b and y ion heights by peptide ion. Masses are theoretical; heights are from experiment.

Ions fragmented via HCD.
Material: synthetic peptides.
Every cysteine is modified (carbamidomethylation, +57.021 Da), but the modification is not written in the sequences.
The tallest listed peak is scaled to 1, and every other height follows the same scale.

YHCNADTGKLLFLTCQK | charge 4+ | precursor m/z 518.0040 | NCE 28
147.113; 0.030 y1
268.628; 0.090 y4 2+
275.171; 0.080 y2
288.105; 0.040 b4 2+
301.130; 0.190 b2
323.624; 0.070 b5 2+
325.171; 0.070 y5 2+
381.137; 0.060 b6 2+
398.705; 0.020 y6 2+
431.661; 0.020 b7 2+
435.202; 0.250 y3
461.160; 0.070 b3
524.219; 0.040 b9 2+
536.250; 1.000 y4
575.203; 0.240 b4
575.836; 0.020 y9 2+
580.761; 0.230 b10 2+
604.347; 0.080 y10 2+
637.303; 0.290 b11 2+
646.240; 0.110 b5
649.334; 0.380 y5
654.871; 0.220 y11 2+
710.838; 0.300 b12 2+
712.384; 0.220 y12 2+
761.267; 0.110 b6
767.380; 0.040 b13 2+
796.402; 0.160 y6
862.315; 0.030 b7
909.486; 0.080 y7
919.336; 0.040 b8
1022.570; 0.070 y8
1047.431; 0.040 b9

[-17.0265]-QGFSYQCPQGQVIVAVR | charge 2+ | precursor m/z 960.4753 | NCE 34
175.119; 0.220 y1
274.187; 0.090 y2
316.129; 0.070 b3
345.224; 0.290 y3
403.161; 0.190 b4
444.293; 0.190 y4
533.822; 0.050 y10 2+
557.377; 0.130 y5
566.225; 0.050 b5
613.837; 0.030 y11 2+
656.445; 0.080 y6
694.283; 0.030 b6
784.504; 0.040 y7
841.525; 0.180 y8
854.314; 0.090 b7
969.584; 0.060 y9
1066.637; 1.000 y10
1226.667; 0.360 y11
1354.726; 0.120 y12

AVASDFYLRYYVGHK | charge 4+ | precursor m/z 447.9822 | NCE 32
147.113; 0.330 y1
171.113; 0.950 b2
242.150; 0.120 b3
284.172; 0.280 y2
329.182; 0.020 b4
341.193; 0.480 y3
440.262; 0.190 y4
444.209; 0.060 b5
461.748; 0.100 y7 2+
518.290; 0.510 y8 2+
599.822; 0.810 y9 2+
603.325; 0.070 y5
673.356; 0.940 y10 2+
730.870; 0.980 y11 2+
766.388; 0.260 y6
774.386; 1.000 y12 2+
809.904; 0.100 y13 2+
859.438; 0.020 y14 2+
922.489; 0.050 y7
1023.526; 0.020 b9
1035.573; 0.060 y8
1198.637; 0.020 y9

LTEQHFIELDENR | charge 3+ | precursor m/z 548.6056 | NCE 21
175.119; 0.010 y1
215.139; 0.515 b2
267.119; 0.040 y4 2+
289.162; 0.101 y2
305.153; 0.020 b5 2+
323.661; 0.192 y5 2+
344.182; 0.010 b3
378.687; 0.131 b6 2+
388.183; 0.061 y6 2+
418.204; 0.151 y3
435.229; 0.222 b7 2+
444.725; 0.030 y7 2+
472.240; 0.010 b4
499.751; 0.434 b8 2+
518.259; 0.040 y8 2+
533.231; 0.495 y4
556.293; 0.151 b9 2+
586.788; 0.111 y9 2+
609.299; 0.051 b5
613.806; 0.081 b10 2+
646.315; 0.323 y5
650.818; 0.111 y10 2+
678.328; 0.020 b11 2+
715.339; 1.000 y11 2+
756.367; 0.101 b6
765.863; 0.929 y12 2+
775.358; 0.323 y6
869.452; 0.061 b7
888.442; 0.051 y7
998.494; 0.111 b8
1035.510; 0.020 y8

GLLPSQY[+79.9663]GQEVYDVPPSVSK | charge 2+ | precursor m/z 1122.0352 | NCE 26
234.145; 0.030 y2
284.197; 0.010 b3
517.298; 0.040 y5
596.340; 0.030 b6
614.351; 0.840 y6
713.419; 0.090 y7
828.446; 0.060 y8
839.370; 0.030 b7
888.398; 0.010 y15 2+
931.914; 0.010 y16 2+
980.440; 1.000 y17 2+
991.509; 0.100 y9
1036.982; 0.170 y18 2+
1090.578; 0.040 y10
1153.493; 0.010 b10
1219.620; 0.020 y11
1252.561; 0.040 b11
1404.701; 0.040 y13
1415.624; 0.010 b12
1530.651; 0.030 b13
1629.720; 0.090 b14
1647.730; 0.010 y14

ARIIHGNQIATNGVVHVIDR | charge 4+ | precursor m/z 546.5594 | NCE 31
175.119; 0.297 y1
290.146; 0.054 y2
296.190; 0.216 b5 2+
320.182; 0.514 y5 2+
324.701; 0.135 b6 2+
341.230; 0.027 b3
369.716; 0.243 y6 2+
381.722; 0.378 b7 2+
403.230; 0.324 y3
445.751; 1.000 b8 2+
447.761; 0.081 y8 2+
449.581; 0.108 b13 3+
454.314; 0.216 b4
502.298; 0.784 y4
504.783; 0.135 y9 2+
537.812; 0.216 b10 2+
555.307; 0.270 y10 2+
561.313; 0.135 b16 3+
577.308; 0.054 y16 3+
588.336; 0.081 b11 2+
590.825; 0.648 y11 2+
594.336; 0.027 b17 3+
639.357; 0.622 y5
645.357; 0.081 b12 2+
647.367; 0.216 y12 2+
670.373; 0.027 b19 3+
673.868; 0.541 b13 2+
723.402; 0.162 b14 2+
738.426; 0.351 y6
762.437; 0.081 b7
772.936; 0.081 b15 2+
796.929; 0.027 y15 2+
890.495; 0.054 b8
894.516; 0.054 y8
1008.559; 0.027 y9

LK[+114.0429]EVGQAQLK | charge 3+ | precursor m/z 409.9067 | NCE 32
147.113; 0.330 y1
243.140; 0.110 b3 2+
260.197; 0.460 y2
292.674; 0.030 b4 2+
321.184; 0.020 b5 2+
356.229; 0.190 b2
372.224; 0.050 y7 2+
388.255; 0.170 y3
459.293; 1.000 y4
485.272; 0.630 b3
584.340; 0.190 b4
587.351; 0.170 y5
641.362; 0.180 b5
644.373; 0.700 y6
743.441; 0.120 y7
769.420; 0.060 b6
872.484; 0.060 y8

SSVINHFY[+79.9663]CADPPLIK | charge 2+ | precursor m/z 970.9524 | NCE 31
147.113; 0.030 y1
260.197; 0.050 y2
274.140; 0.010 b3
470.334; 0.070 y4
567.386; 1.000 y5
638.326; 0.080 b6
687.763; 0.040 b11 2+
736.289; 0.010 b12 2+
777.844; 0.010 y12 2+
785.394; 0.070 b7
834.386; 0.020 y13 2+
1028.424; 0.040 b8
1259.491; 0.040 b10
1303.579; 0.020 y10
1374.518; 0.440 b11

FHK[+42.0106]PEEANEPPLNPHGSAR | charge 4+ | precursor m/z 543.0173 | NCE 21
285.135; 0.010 b2
341.171; 0.020 b5 2+
349.189; 0.230 y10 3+
369.686; 0.010 y7 2+
405.693; 0.050 b6 2+
430.218; 0.030 y12 3+
441.211; 0.080 b7 2+
455.240; 0.040 b3
474.754; 0.190 y9 2+
498.233; 0.090 b8 2+
523.281; 1.000 y10 2+
562.754; 0.240 b9 2+
572.276; 0.010 y16 3+
587.802; 0.050 y11 2+
624.321; 0.020 y6
644.823; 0.110 y12 2+
680.342; 0.020 y13 2+
681.336; 0.030 b5
738.364; 0.010 y7
810.378; 0.060 b6
881.415; 0.060 b7
995.458; 0.030 b8
1124.501; 0.050 b9

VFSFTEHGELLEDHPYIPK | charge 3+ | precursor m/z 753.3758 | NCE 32
147.113; 0.130 y1
244.166; 1.000 y2
247.144; 0.350 b2
334.176; 0.100 b3
357.250; 0.080 y3
377.716; 0.040 y6 2+
435.229; 0.070 y7 2+
520.313; 0.040 y4
556.293; 0.040 y9 2+
574.275; 0.050 b10 2+
617.366; 0.290 y5
711.335; 0.050 b6
754.425; 0.140 y6
774.396; 0.170 y13 2+
821.381; 0.140 b14 2+
838.918; 0.070 y14 2+
848.394; 0.050 b7
869.452; 0.100 y7
889.441; 0.110 y15 2+
951.439; 0.160 b16 2+
962.976; 0.040 y16 2+
998.494; 0.140 y8
1006.492; 0.320 y17 2+
1007.981; 0.110 b17 2+
1034.458; 0.070 b9
1080.026; 0.090 y18 2+
1111.578; 0.100 y9
1147.542; 0.080 b10
1224.662; 0.060 y10
1410.726; 0.110 y12
1504.695; 0.060 b13

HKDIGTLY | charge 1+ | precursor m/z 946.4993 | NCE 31
182.081; 0.030 y1
266.161; 1.000 b2
295.165; 0.060 y2
381.188; 0.790 b3
494.272; 0.680 b4
551.294; 0.260 b5
652.341; 0.400 b6
681.345; 0.030 y6
765.425; 0.550 b7
809.440; 0.280 y7